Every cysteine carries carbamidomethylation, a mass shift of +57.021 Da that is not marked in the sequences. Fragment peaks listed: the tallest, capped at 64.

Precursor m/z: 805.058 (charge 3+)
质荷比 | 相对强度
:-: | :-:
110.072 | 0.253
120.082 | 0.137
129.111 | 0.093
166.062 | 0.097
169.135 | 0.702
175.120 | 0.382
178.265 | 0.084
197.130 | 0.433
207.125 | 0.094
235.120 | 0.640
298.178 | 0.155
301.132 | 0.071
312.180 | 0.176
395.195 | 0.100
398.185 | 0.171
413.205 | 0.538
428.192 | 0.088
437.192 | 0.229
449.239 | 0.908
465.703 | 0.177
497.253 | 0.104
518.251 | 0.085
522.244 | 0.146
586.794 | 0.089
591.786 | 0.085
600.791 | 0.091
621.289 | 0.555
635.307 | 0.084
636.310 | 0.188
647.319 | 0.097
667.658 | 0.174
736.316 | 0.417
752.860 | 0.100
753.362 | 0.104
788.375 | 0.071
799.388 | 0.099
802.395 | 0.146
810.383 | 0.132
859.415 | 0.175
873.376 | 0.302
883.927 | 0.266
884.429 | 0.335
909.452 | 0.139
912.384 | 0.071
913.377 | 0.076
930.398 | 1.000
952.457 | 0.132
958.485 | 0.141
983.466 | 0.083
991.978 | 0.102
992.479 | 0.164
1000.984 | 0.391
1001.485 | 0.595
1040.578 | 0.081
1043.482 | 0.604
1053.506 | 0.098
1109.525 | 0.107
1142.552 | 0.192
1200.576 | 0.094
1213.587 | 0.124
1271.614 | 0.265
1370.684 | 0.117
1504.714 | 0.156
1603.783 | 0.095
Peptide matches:
#1 PVTDPHYVGSFAVLGHDGDHHR [99%]
Modified residues: none
Theoretical neutral mass: 2412.1359 Da
Explained intensity: 90%
Bond coverage: 18 of 21
Source protein: Monophenol monooxygenase protein (RHE_PD00076, Q8KIL0)
Residues: 532-553
Protein's organism: Rhizobium etli
Measured neutral mass: 2412.152 Da
Termini: one end was not made by the enzyme
Order not fixed by the main ion series: P1-V2, G9-S10, G18-D19
Peaks accounted for: 175.120: y1, 312.180: y2, 449.239: y3, 621.289: y5, 736.316: y6, 873.376: y7, 437.192: y7^2+, 930.398: y8, 465.703: y8^2+, 1043.482: y9, 522.244: y9^2+, 1142.552: y10, 1213.587: y11, 1504.714: y14, 752.860: y14^2+, 1603.783: y15, 802.395: y15^2+, 883.927: y16^2+, 952.457: y17^2+, 1000.984: y18^2+, 197.130: b2, 298.178: b3, 413.205: b4, 647.319: b6, 810.383: b7, 909.452: b8, 1053.506: b10, 1200.576: b11, 600.791: b11^2+, 1271.614: b12, 636.310: b12^2+, 1370.684: b13, 912.384: y8-H2O, 913.377: y8-NH3, 991.978: y18-H2O^2+, 992.479: y18-NH3^2+, 395.195: b4-H2O, 518.251: b10-H2O^2+, 591.786: b11-H2O^2+, 169.135: a2, 799.388: precursor-NH3^3+, 207.125: int(PH-CO), 235.120: int(PH), 301.132: int(HY), 398.185: int(PHY), 497.253: int(PHYV), 110.072: imm H, 120.082: imm F, 753.362: y14^2+ M+1, 884.429: y16^2+ M+1, 1001.485: y18^2+ M+1

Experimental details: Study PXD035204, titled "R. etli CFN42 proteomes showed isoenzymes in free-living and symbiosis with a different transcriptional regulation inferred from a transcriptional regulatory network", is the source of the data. The biological material was derived from Rhizobium etli CFN 42. Conditions of this sample: strain: CFN42; material: bacteroids from root nodules; setting: symbiosis with Phaseolus vulgaris; time: 18 days post-inoculation. The digesting enzyme was trypsin. Acquisition details: instrument LTQ, fragmentation HCD.